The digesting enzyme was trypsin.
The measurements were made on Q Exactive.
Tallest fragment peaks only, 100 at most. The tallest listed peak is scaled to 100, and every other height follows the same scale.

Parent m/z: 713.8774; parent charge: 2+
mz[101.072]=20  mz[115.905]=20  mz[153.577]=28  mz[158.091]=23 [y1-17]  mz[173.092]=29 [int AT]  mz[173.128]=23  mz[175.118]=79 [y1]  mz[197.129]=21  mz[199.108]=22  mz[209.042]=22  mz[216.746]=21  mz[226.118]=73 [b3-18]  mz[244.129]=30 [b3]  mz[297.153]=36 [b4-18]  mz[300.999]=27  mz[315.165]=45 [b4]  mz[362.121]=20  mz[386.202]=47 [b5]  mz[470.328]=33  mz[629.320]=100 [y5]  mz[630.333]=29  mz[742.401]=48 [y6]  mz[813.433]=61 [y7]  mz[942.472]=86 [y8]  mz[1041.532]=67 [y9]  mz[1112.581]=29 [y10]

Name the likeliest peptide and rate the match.
AATAAVEALPELDR
Assignment confidence: 0.99

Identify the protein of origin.
VWFA domain-containing protein (NITMOv2_4068, A0A0K2GIM2), residues 57 to 70.